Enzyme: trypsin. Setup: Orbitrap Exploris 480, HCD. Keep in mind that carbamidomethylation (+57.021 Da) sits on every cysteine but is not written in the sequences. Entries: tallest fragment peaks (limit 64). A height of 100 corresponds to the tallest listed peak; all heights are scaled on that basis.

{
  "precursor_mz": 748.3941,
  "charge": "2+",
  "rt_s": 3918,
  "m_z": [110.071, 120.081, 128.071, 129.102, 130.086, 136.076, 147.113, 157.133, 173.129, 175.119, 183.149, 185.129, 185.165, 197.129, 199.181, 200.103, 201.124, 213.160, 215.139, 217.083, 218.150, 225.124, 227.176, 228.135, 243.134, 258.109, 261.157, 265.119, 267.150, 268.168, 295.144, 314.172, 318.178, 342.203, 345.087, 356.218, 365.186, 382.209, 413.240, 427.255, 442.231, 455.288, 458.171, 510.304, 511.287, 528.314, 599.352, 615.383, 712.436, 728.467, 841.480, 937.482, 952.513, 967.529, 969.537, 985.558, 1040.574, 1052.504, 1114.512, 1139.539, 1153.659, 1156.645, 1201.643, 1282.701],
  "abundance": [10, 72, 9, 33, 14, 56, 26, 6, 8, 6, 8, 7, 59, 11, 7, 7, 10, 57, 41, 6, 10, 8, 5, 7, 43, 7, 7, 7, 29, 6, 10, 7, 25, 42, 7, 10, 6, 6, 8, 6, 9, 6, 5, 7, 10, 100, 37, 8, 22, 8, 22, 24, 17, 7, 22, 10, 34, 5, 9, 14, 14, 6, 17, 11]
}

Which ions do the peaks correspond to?
147.113 -> y1 +K, 218.150 -> y2 +A, 615.383 -> y6, 728.467 -> y7 +L, 1201.643 -> y11, 295.144 -> b2 +FF, 129.102 -> y1-H2O, 130.086 -> y1-NH3, 201.124 -> y2-NH3, 267.150 -> a2, 120.081 -> immonium F

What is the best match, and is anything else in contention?
FFSEEQLNGLIAK
Match confidence: 0.99
Not ruled out: none in contention